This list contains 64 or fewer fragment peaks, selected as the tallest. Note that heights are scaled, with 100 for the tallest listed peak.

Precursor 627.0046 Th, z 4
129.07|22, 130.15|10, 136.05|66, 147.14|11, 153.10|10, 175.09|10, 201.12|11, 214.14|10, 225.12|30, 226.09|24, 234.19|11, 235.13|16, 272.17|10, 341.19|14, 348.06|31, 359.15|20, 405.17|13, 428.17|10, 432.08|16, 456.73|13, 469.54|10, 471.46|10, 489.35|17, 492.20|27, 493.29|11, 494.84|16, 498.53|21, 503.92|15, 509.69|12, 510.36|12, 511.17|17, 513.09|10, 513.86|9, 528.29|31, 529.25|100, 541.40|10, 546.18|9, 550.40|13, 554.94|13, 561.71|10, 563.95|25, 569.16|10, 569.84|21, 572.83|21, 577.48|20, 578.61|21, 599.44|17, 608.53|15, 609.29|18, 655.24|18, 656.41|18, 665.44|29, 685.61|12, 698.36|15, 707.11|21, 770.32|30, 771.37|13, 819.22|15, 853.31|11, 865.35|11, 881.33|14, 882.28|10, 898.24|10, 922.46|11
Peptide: HSGFSTSDHSTANT[+79.9663]PQDYSGNSK
Est. probability: 0.30
Runners-up: HSGFS[+79.9663]TSDHSTANTPQDYSGNSK (confidence 0.20); HSGFSTSDHS[+79.9663]TANTPQDYSGNSK (confidence 0.10); HSGFST[+79.9663]SDHSTANTPQDYSGNSK (confidence 0.10)
Too few site-determining ions to place the modification firmly.
Labelled peaks, taking the likeliest candidate:
129.07|22 y(1)-H2O, 130.15|10 unassigned, 136.05|66 immonium Y, 147.14|11 y(1), 153.10|10 unassigned, 175.09|10 unassigned, 201.12|11 unassigned, 214.14|10 unassigned, 225.12|30 b(2), 226.09|24 unassigned, 234.19|11 y(2), 235.13|16 unassigned, 272.17|10 unassigned, 341.19|14 unassigned, 348.06|31 y(3), 359.15|20 unassigned, 405.17|13 y(4), 428.17|10 unassigned, 432.08|16 unassigned, 456.73|13 unassigned, 469.54|10 unassigned, 471.46|10 unassigned, 489.35|17 unassigned, 492.20|27 y(5), 493.29|11 y(5) iso1, 494.84|16 unassigned, 498.53|21 unassigned, 503.92|15 unassigned, 509.69|12 unassigned, 510.36|12 unassigned, 511.17|17 unassigned, 513.09|10 unassigned, 513.86|9 unassigned, 528.29|31 unassigned, 529.25|100 unassigned, 541.40|10 unassigned, 546.18|9 unassigned, 550.40|13 unassigned, 554.94|13 unassigned, 561.71|10 unassigned, 563.95|25 unassigned, 569.16|10 unassigned, 569.84|21 unassigned, 572.83|21 b(11) 2+, 577.48|20 unassigned, 578.61|21 unassigned, 599.44|17 unassigned, 608.53|15 unassigned, 609.29|18 unassigned, 655.24|18 y(6), 656.41|18 unassigned, 665.44|29 b(13) 2+, 685.61|12 unassigned, 698.36|15 unassigned, 707.11|21 unassigned, 770.32|30 y(7), 771.37|13 y(7) iso1, 819.22|15 b(8) or b(16)-H3PO4 2+, 853.31|11 unassigned, 865.35|11 unassigned, 881.33|14 y(8)-NH3, 882.28|10 y(8)-NH3 iso1, 898.24|10 y(8), 922.46|11 unassigned

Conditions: Organism of origin: Mus musculus. The data come from Orbitrap Fusion Lumos. MS2 resolution: low (0.5 m/z tolerance).